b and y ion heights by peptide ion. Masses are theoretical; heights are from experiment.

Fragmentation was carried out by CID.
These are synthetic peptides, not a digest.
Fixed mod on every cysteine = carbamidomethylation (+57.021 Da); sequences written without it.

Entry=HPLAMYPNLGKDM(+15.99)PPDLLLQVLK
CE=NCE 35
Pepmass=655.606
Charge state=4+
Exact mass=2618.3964
#Peak m/z,RA,label
235.119,116,b2
244.166,118,y4++
260.197,141,y2
300.708,117,y5++
348.203,38,b3
357.176,286,b6++
357.250,286,y6++
359.265,125,y3
405.702,110,b7++
408.218,99,b11+++
413.792,162,y7++
419.240,120,b4
446.561,42,b12+++
462.723,323,b8++
471.305,80,y8++
487.324,633,y4
509.293,111,y13+++
519.266,811,b9++
528.301,184,y14+++
547.776,353,b10++
550.281,760,b5
560.274,577,b15+++
565.995,630,y15+++
568.358,1222,y10++
598.617,1455,b16+++
600.408,2944,y5
611.824,369,b11++
636.311,9999,b17+++
636.361,9999,y17+++
641.876,2697,y11++
669.337,266,b12++
690.715,177,y18+++
699.389,89,y12++
711.701,248,b19+++
713.344,3259,b6
713.492,3259,y6
734.395,403,y19+++
742.855,1913,b13++
754.387,345,b20+++
763.437,321,y13++
791.381,266,b14++
791.947,2165,y14++
795.769,277,y21+++
810.397,56,b7
825.104,457,b22+++
826.576,749,y7
839.908,92,b15++
848.489,753,y15++
897.421,821,b16++
905.511,305,y16++
924.440,604,b8
941.603,239,y8
953.963,2239,b17++
954.037,2239,y17++
1010.505,361,b18++
1035.569,63,y18++
1037.524,51,b9
1038.656,394,y9
1094.545,34,b10
1101.089,11,y19++
1131.077,40,b20++
1135.708,93,y10
1136.608,49,y20++
1180.611,59,b21++
1222.640,13,b11
1282.744,7,y11
1337.667,6,b12

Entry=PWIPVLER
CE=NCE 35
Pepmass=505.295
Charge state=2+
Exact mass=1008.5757
#Peak m/z,RA,label
175.119,78,y1
258.661,1,y4++
284.139,5693,b2
304.162,43,y2
307.187,32,y5++
363.729,54,y6++
397.223,4104,b3
417.246,84,y3
456.769,43,y7++
494.276,74,b4
516.314,97,y4
593.345,59,b5
613.367,9999,y5
706.429,49,b6
726.451,3891,y6
835.471,88,b7
912.530,386,y7

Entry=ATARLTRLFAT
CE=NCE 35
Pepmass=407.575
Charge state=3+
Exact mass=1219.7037
#Peak m/z,RA,label
120.066,301,y1
173.092,606,b2
191.103,257,y2
200.619,21,b4++
244.129,3,b3
257.161,23,b5++
304.182,3,y5++
307.685,90,b6++
338.171,77,y3
354.706,14,y6++
442.277,239,b8++
451.255,50,y4
489.298,79,y8++
513.314,12,b5
515.811,2912,b9++
524.817,2685,y9++
551.330,9999,b10++
575.341,669,y10++
607.356,51,y5
708.404,26,y6
770.463,3,b7
821.488,5,y7